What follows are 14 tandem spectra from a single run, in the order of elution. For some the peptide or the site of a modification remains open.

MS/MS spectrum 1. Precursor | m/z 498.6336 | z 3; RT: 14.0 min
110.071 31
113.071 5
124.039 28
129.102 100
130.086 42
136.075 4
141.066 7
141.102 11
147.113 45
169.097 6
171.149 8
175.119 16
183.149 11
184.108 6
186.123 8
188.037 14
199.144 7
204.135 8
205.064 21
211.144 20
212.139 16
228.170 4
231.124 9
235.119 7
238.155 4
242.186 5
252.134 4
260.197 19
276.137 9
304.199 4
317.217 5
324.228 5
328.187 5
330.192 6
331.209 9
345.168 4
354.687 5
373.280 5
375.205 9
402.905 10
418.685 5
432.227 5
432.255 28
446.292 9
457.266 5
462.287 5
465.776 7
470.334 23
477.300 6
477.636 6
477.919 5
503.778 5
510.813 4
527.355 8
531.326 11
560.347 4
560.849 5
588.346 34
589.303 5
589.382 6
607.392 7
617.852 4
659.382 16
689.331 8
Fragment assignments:
147.113 y1 +K
260.197 y2 +I
373.280 y3 +L
470.334 y4 +P
607.392 y5 +H
304.199 y5^2
446.292 y7^2 +VK(+57.02)
510.813 y8^2 +E
560.347 y9^2 +V
276.137 b2 +M(+15.99)K
375.205 b3 +V
617.852 b10^2
129.102 y1-18
130.086 y1-17
242.186 y2-18
212.139 b2-64
503.778 b8-18^2
477.300 p-64^3
324.228 internal-PLI
328.187 internal-VVE
110.071 immonium H
477.636 p-64^3 isotope
560.849 y9^2 isotope
Leading candidate: M(+15.99)KVVEVK(+57.02)HPLIK
Probability: 70%
Also possible: n/a

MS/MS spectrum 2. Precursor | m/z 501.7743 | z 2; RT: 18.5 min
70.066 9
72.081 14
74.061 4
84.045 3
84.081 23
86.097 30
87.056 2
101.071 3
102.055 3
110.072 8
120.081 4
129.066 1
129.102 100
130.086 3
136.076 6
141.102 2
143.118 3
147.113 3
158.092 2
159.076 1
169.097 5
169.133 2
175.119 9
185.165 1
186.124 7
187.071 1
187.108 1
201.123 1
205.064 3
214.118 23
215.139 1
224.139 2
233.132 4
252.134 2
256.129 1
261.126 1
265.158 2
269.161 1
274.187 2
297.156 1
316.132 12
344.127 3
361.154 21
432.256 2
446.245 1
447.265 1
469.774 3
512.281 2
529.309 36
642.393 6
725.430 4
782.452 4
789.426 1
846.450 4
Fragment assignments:
175.119 y1 +R
274.187 y2 +V
432.256 y4 +AS
529.309 y5 +P
265.158 y5^2
642.393 y6 +I
789.426 y7 +M(+15.99)
846.450 y8 +G
214.118 b2 +(+57.02)-VG
361.154 b3 +M(+15.99)
158.092 y1-17
512.281 y5-17
725.430 y7-64
782.452 y8-64
297.156 b3-64
129.102 a1
186.124 a2
469.774 p-64^2
141.102 internal-PA-28
159.076 internal-AS
169.097 internal-PA
187.108 internal-SV
205.064 internal-GM(+15.99)
233.132 internal-M(+15.99)I-28
256.129 internal-PAS
261.126 internal-M(+15.99)I
70.066 immonium P
72.081 immonium V
86.097 immonium L/I
Leading candidate: (+57.02)-VGM(+15.99)IPASVR
Probability: 85%
Also possible: n/a

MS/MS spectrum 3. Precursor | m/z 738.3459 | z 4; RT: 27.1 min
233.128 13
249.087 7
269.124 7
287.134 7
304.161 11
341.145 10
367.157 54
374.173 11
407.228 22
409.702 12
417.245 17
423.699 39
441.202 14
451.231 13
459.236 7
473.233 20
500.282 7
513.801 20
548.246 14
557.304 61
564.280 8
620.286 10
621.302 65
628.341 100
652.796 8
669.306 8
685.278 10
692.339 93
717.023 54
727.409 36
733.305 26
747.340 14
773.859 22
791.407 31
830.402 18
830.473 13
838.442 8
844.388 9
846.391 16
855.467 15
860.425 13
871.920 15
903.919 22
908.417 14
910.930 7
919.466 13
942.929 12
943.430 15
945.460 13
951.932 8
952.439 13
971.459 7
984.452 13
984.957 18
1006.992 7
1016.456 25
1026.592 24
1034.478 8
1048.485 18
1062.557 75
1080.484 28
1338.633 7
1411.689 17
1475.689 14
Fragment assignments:
304.161 y2 +ER
417.245 y3 +I
564.280 y4 +M(+15.99)
621.302 y5 +G
692.339 y6 +A
791.407 y7 +V
919.466 y8 +Q
830.402 b6
620.286 b9^2 +VFM(+31.99)
1338.633 b10 +V
1475.689 b11 +H
844.388 b13^2 +PD
908.417 b14^2 +Q
951.932 b15^2 +S
1016.456 b16^2 +E
1080.484 b17^2 +Q
287.134 y2-17
500.282 y4-64
557.304 y5-64
628.341 y6-64
727.409 y7-64
855.467 y8-64
451.231 y8-18^2
1411.689 y13-64
942.929 b15-18^2
341.145 internal-PDQ
685.278 internal-PDQSEQ
943.430 b15-18^2 isotope
952.439 b15^2 isotope
Leading candidate: MRHYEIVFM(+31.99)VHPDQSEQVAGM(+15.99)IER
Probability: 85%
Also possible: n/a

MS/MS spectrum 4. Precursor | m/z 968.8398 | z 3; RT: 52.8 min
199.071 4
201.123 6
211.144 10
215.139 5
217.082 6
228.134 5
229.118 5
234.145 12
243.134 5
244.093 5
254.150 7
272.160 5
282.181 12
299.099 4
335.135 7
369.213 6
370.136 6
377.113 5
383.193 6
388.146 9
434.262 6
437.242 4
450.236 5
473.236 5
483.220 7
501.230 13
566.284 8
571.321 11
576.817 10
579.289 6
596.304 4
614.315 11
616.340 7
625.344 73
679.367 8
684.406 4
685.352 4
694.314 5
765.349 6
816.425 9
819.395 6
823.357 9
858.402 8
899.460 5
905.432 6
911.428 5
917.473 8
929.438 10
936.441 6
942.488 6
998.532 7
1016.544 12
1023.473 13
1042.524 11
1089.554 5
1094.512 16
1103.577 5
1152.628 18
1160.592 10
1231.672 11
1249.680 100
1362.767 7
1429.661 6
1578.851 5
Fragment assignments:
234.145 y2 +SK
434.262 y4 +TV
571.321 y5 +H
684.406 y6 +I
942.488 y8 +EE
1152.628 y10 +PL
576.817 y10^2
1249.680 y11 +P
625.344 y11^2
1362.767 y12 +L
272.160 b3 +ALS
858.402 b8
929.438 b9 +A
1042.524 b10 +I
1429.661 b15
1231.672 y11-18
616.340 y11-18^2
254.150 b3-18
383.193 b4-18
911.428 b9-18
199.071 internal-SE-18
201.123 internal-LS
211.144 internal-PL
215.139 internal-LE-28
217.082 internal-SE
229.118 internal-IN(+0.98)
243.134 internal-LE
282.181 internal-PLA
369.213 internal-SPLA
377.113 internal-SEC(+57.02)
437.242 internal-PPLE
566.284 internal-PPLEE
679.367 internal-PPLEEI
Leading candidate: ALSEC(+57.02)SPLAIN(+0.98)GSGALLPPLEEIHTVSK
Probability: 90%
Also possible: n/a

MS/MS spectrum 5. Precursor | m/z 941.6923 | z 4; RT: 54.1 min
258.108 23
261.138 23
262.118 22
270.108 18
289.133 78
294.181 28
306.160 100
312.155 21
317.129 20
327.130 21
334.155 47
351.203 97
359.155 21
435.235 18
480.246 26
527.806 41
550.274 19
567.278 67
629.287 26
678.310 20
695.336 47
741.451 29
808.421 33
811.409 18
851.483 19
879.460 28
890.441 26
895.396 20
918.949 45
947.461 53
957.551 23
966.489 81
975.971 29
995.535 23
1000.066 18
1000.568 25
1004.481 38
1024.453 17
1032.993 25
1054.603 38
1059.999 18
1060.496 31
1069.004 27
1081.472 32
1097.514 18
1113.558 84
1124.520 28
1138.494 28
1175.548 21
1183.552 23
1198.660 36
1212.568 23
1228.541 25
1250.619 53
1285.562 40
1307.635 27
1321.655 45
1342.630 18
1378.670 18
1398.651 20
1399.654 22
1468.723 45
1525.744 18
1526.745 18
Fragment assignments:
294.181 y2 +FK
351.203 y3 +G
480.246 y4 +E
567.278 y5 +S
695.336 y6 +Q
808.421 y7 +I
879.460 y8 +A
966.489 y9 +S
1113.558 y10 +F
1250.619 y11 +H
1321.655 y12 +A
1468.723 y13 +F
890.441 y16^2 +PDV
918.949 y17^2 +G
947.461 y18^2 +G
1004.481 y19^2 +N
1069.004 y20^2 +E
1183.552 y22^2 +TQ
334.155 b2 +WF
1081.472 b8
1138.494 b9 +G
1285.562 b10 +F
1398.651 b11 +I
678.310 y6-17
1059.999 y20-18^2
1060.496 y20-17^2
1124.520 y21-17^2
306.160 a2
258.108 internal-QE
262.118 internal-FN
270.108 internal-GPD
312.155 internal-PDV
327.130 internal-GGPD
359.155 internal-TQE
1399.654 b11 isotope
Leading candidate: WFNEDK(+57.02)GFGFITQENGGPDVFAHFSAIQSEGFK
Probability: 55%
Also possible: WFNE(+57.02)DKGFGFITQENGGPDVFAHFSAIQSEGFK - 10%; WFNED(+57.02)KGFGFITQENGGPDVFAHFSAIQSEGFK - 5%
The fragments leave the site open.

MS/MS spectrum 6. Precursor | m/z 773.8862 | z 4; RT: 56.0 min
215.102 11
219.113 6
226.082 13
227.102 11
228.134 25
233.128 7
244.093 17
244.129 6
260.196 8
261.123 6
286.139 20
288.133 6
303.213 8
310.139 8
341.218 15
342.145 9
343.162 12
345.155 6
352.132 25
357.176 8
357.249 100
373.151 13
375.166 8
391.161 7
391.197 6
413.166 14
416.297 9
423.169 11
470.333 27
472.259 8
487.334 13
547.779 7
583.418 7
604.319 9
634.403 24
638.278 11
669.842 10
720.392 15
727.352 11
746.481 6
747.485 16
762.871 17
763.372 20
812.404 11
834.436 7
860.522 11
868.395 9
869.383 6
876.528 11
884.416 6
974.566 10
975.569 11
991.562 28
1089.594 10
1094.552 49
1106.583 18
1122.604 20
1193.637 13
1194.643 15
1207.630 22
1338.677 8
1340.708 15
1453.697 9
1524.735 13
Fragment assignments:
303.213 y2 +KR
416.297 y3 +L
487.334 y4 +A
634.403 y5 +F
747.485 y6 +I
876.528 y7 +E
991.562 y8 +D
1106.583 y9 +D
1207.630 y10 +T
604.319 y10^2
1338.677 y11 +M
669.842 y11^2
1453.697 y12 +D
727.352 y12^2
1524.735 y13 +A
762.871 y13^2
812.404 y14^2 +V
244.093 b2 +EN
391.161 b3 +F
1094.552 y20-18^2
226.082 b2-18
373.151 b3-18
868.395 b7-18
869.383 b7-17
244.129 internal-TAA
286.139 internal-VAD
763.372 y13^2 isotope
Leading candidate: ENFFGKYPETAALVADMTDDEIFALKR as its M+1 isotope
Probability: 99%
Also possible: n/a

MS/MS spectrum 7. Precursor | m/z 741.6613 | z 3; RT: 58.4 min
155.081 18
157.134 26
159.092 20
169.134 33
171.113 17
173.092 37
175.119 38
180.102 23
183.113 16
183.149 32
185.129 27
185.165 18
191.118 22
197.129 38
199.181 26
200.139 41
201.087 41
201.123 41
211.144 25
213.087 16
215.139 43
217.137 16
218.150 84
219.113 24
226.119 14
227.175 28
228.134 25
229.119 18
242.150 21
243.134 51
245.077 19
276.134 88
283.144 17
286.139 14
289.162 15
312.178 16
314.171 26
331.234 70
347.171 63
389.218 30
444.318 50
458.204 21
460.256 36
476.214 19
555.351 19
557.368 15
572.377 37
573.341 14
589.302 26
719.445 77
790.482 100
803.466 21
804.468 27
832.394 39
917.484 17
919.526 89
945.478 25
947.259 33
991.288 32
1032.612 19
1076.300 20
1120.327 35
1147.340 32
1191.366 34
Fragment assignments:
218.150 y2 +AK
331.234 y3 +L
444.318 y4 +I
572.377 y5 +Q
719.445 y6 +F
790.482 y7 +A
919.526 y8 +E
1032.612 y9 +L
201.087 b2 +AE
991.288 b9
1120.327 b10 +E
1191.366 b11 +A
200.139 y2-18
201.123 y2-17
555.351 y5-17
173.092 a2
314.171 internal-EAL
347.171 internal-AFQ
389.218 internal-FQI
460.256 internal-AFQI
476.214 internal-EAFQ
Leading candidate: AEYGSVTDDEALEAFQILAK and an iron(III) ion in place of three protons (+52.911 Da), position not fixed by the fragments
Probability: 90%
Also possible: n/a

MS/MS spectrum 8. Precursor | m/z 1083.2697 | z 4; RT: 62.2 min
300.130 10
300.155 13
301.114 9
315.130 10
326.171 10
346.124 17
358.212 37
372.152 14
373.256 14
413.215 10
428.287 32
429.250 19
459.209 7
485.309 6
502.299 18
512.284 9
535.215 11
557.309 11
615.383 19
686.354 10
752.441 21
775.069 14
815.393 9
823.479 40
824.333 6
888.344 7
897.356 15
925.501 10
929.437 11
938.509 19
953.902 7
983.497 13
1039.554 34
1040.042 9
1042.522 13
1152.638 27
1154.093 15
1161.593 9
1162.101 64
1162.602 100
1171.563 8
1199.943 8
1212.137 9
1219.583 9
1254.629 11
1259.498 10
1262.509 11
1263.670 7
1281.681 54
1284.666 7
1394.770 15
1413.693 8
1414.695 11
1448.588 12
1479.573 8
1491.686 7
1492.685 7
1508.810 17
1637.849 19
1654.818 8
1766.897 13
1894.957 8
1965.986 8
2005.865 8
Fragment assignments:
373.256 y3 +VVR
502.299 y4 +E
615.383 y5 +L
752.441 y6 +H
823.479 y7 +A
938.509 y8 +D
1039.554 y9 +T
1152.638 y10 +L
1281.681 y11 +E
1394.770 y12 +I
1508.810 y13 +N
1637.849 y14 +E
1766.897 y15 +E
1894.957 y16 +Q
1965.986 y17 +A
983.497 y17^2
1040.042 y18^2 +L
1162.101 y20^2 +PF
775.069 y20^3
315.130 b3 +DAQ
372.152 b4 +G
535.215 b5 +Y
1262.509 b11
1448.588 b12 +W
897.356 b15^2 +SEE
953.902 b16^2 +L
2005.865 b17 +V
1263.670 y11-18
888.344 b15-18^2
346.124 internal-SEE
358.212 internal-PFL
429.250 internal-PFLA
459.209 internal-SEEL
557.309 internal-PFLAQ
686.354 internal-PFLAQE
1162.602 y20^2 isotope
Leading candidate: DAQGYLM(+15.99)NHTDWSEELVPFLAQEENIELTDAHLEVVR as its M+2 isotope
Probability: 98%
Also possible: n/a

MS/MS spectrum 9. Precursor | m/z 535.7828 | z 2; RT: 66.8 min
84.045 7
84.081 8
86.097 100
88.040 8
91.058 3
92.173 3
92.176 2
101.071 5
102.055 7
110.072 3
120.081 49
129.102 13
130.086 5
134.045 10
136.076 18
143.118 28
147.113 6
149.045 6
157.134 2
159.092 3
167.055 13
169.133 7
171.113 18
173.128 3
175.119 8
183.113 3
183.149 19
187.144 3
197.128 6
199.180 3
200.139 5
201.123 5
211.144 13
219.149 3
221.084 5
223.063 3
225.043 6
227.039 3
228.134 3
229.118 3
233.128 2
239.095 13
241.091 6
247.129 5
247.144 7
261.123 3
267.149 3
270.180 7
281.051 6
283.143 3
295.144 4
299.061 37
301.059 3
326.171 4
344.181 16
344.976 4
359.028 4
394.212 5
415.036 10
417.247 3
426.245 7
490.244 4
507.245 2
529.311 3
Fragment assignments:
134.045 y1 +D
247.129 y2 +L
344.181 y3 +P
507.245 y4 +Y
171.113 b2 +AV
270.180 b3 +V
417.247 b4 +F
229.118 y2-18
326.171 y3-18
143.118 a2
183.149 internal-PL-28
211.144 internal-PL
219.149 internal-VF-28
233.128 internal-YP-28
247.144 internal-VF
261.123 internal-YP
267.149 internal-FF-28
295.144 internal-FF
394.212 internal-VFF
86.097 immonium L/I
88.040 immonium D
120.081 immonium F
136.076 immonium Y
Leading candidate: AVVFFYPLD
Probability: 90%
Also possible: n/a

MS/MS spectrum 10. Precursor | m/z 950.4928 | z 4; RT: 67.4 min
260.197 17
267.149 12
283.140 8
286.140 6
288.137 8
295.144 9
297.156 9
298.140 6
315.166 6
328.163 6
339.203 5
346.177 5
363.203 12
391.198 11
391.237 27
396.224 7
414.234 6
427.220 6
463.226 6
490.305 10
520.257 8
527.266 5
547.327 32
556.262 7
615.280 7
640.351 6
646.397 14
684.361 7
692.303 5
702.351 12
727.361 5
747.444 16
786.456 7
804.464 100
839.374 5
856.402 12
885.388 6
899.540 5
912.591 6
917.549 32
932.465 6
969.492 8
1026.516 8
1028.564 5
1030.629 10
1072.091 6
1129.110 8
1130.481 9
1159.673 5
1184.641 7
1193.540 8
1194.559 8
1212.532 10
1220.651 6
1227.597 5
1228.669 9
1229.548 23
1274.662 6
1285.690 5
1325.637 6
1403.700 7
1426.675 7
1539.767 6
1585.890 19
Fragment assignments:
260.197 y2 +LK
391.237 y3 +M
490.305 y4 +V
547.327 y5 +G
646.397 y6 +V
747.444 y7 +T
804.464 y8 +G
917.549 y9 +I
1030.629 y10 +L
1159.673 y11 +E
1585.890 y15
1028.564 y20^2
1072.091 y21^2 +S
1129.110 y22^2 +N
1228.669 y24^2 +AQ
391.198 b4
1130.481 b11
1229.548 b12 +V
786.456 y8-18
899.540 y9-18
520.257 b5-18
1212.532 b12-17
363.203 a4
267.149 internal-FF-28
286.140 internal-LGD
288.137 internal-GVM
295.144 internal-FF
315.166 internal-SGLG
328.163 internal-GGNV
414.234 internal-LGDK
427.220 internal-PSLE
556.262 internal-PSLEE
Leading candidate: ATAFFNSYGGNVIAQNSGLGDKPSLEELIGTVGVMLK as its M+1 isotope
Probability: 95%
Also possible: n/a

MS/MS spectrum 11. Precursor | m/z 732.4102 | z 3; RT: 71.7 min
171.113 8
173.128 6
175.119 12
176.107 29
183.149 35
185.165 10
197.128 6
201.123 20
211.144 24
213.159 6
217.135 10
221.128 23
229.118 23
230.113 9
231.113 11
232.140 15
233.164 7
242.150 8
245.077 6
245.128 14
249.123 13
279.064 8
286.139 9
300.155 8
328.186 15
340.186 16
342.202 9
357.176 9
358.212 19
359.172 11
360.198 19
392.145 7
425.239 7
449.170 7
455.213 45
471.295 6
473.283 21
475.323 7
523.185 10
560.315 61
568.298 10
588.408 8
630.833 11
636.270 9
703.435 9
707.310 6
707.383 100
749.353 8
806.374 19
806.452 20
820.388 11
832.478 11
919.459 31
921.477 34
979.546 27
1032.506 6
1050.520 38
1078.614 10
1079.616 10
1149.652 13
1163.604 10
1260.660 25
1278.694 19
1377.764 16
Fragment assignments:
475.323 y4
588.408 y5 +L
703.435 y6 +D
832.478 y7 +E
979.546 y8 +F
1078.614 y9 +V
1149.652 y10 +A
1278.694 y11 +E
1377.764 y12 +V
249.123 b2 +FT
231.113 b2-18
359.172 b3-18
221.128 a2
1079.616 y9 isotope
Leading candidate: FTQLDIVVEAVFEDLSLKK as its M+1 isotope
Probability: 99%
Also possible: n/a

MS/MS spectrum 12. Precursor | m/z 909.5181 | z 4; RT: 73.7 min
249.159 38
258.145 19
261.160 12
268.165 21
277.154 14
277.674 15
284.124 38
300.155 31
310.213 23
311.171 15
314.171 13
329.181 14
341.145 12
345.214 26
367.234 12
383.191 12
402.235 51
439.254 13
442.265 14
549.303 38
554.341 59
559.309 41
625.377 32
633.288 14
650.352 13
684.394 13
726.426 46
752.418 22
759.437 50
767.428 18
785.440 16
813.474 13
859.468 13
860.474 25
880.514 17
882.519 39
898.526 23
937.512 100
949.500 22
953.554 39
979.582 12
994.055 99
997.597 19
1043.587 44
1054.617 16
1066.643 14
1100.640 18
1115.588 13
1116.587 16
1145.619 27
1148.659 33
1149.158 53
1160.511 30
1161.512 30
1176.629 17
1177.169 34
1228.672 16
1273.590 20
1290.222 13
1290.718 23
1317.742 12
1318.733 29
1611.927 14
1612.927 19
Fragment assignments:
345.214 y3 +PTK
402.235 y4 +G
549.303 y5 +F
759.437 y7 +PI
752.418 y14^2
859.468 y16^2 +VD
937.512 y18^2 +GV
994.055 y19^2 +I
1043.587 y20^2 +V
1148.659 y22^2 +PL
1177.169 y23^2 +G
1290.222 y25^2 +PE
860.474 y25^3
1318.733 y26^2 +G
258.145 b2 +EK
329.181 b3 +A
442.265 b4 +I
684.394 b6 +EL
785.440 b7 +T
898.526 b8 +I
997.597 b9 +V
1054.617 b10 +G
880.514 b17^2
311.171 b3-18
277.154 b5-18^2
767.428 b7-18
979.582 b9-18
261.160 internal-IF
268.165 internal-GPL
284.124 internal-GPE
310.213 internal-PLV
314.171 internal-AIE
341.145 internal-GPEG
367.234 internal-IVGP
383.191 internal-VGPE
1149.158 y22^2 isotope
1290.718 y25^2 isotope
Leading candidate: EKAIELTIVGPEGPLVIGVVDAFREAGLPIFGPTK as its M+2 isotope
Probability: 99%
Also possible: n/a

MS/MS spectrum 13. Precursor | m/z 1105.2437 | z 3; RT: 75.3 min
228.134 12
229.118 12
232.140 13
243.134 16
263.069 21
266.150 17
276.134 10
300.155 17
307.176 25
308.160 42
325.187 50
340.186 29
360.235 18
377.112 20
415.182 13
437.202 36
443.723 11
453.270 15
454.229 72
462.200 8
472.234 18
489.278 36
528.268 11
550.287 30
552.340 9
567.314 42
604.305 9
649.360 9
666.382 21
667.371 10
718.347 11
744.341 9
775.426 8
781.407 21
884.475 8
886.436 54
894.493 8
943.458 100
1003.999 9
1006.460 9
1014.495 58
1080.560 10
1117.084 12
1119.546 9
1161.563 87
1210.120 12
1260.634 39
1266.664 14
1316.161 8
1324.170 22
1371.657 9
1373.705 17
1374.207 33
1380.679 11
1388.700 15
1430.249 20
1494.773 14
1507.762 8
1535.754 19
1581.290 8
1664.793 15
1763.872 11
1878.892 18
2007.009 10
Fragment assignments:
232.140 y2 +GR
360.235 y3 +K
489.278 y4 +E
604.305 y5 +D
718.347 y6 +N
886.436 y8 +PA
443.723 y8^2
943.458 y9 +G
472.234 y9^2
1014.495 y10 +A
1161.563 y11 +F
1260.634 y12 +V
1388.700 y13 +Q
1535.754 y14 +F
1664.793 y15 +E
1763.872 y16 +V
1878.892 y17 +D
2007.009 y18 +K
1003.999 y18^2
1117.084 y20^2 +LL
1210.120 y22^2 +AD
1266.664 y23^2 +I
1324.170 y24^2 +D
1373.705 y25^2 +V
1430.249 y26^2 +L
1494.773 y27^2 +E
325.187 b3 +NPL
454.229 b4 +E
567.314 b5 +L
666.382 b6 +V
781.407 b7 +D
894.493 b8 +I
1080.560 b10 +AD
775.426 b14^2
1371.657 y13-17
307.176 b3-18
308.160 b3-17
437.202 b4-17
550.287 b5-17
649.360 b6-17
228.134 internal-QV
229.118 internal-DI
243.134 internal-LE
276.134 internal-FQ
300.155 internal-DIA
340.186 internal-PLE
415.182 internal-DIAD
453.270 internal-PLEL
552.340 internal-PLELV
1374.207 y25^2 isotope
Leading candidate: NPLELVDIADLLKDVEFQVFAGPANDEKGR as its M+1 isotope
Probability: 99%
Also possible: n/a

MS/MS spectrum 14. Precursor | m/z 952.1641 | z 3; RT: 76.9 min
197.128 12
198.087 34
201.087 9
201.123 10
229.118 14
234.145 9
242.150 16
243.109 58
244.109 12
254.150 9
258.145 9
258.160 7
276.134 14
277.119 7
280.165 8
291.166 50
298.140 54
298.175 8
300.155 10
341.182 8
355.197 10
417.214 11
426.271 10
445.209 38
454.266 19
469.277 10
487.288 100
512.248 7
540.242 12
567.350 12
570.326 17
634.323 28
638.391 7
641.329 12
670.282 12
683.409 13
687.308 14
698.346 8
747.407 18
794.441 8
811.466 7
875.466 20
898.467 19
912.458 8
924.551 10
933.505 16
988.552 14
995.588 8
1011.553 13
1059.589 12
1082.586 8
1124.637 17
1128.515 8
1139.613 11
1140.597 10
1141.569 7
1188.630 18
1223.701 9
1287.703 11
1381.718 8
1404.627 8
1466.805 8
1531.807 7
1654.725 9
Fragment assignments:
234.145 y2 +SK
291.166 y3 +G
487.288 y5 +PV
634.323 y6 +M(+15.99)
747.407 y7 +L
875.466 y8 +Q
988.552 y9 +L
1059.589 y10 +A
1188.630 y11 +E
1287.703 y12 +V
243.109 b2 +(+57.02)-GQ
540.242 b5 +PAE
687.308 b6 +F
1381.718 b14
469.277 y5-18
570.326 y6-64
683.409 y7-64
811.466 y8-64
924.551 y9-64
995.588 y10-64
1124.637 y11-64
1223.701 y12-64
1466.805 y14-64
670.282 b6-17
512.248 a5
242.150 internal-IAG
254.150 internal-PVG
258.145 internal-VTG
280.165 internal-PVT-18
298.140 internal-PAE
298.175 internal-PVT
300.155 internal-VEA
341.182 internal-PVGS
355.197 internal-PVTG
426.271 internal-ALQL
445.209 internal-PAEF
454.266 internal-PVTGV
567.350 internal-PVTGVI
641.329 internal-PAEFPV
244.109 b2 isotope
Leading candidate: (+57.02)-GQPAEFPVTGVIAGWVEALQLM(+15.99)PVGSK
Probability: 70%
Also possible: n/a

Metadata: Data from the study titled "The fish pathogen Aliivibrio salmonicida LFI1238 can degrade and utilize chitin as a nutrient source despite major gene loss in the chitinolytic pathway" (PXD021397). organism=Aliivibrio salmonicida LFI1238. Experimental condition: strain: LFI1238; medium: minimal medium with 1% beta-chitin as sole carbon source; time: mid-exponential phase. enzyme=trypsin. The mass spectrometer used was Q Exactive, with HCD as the fragmentation method.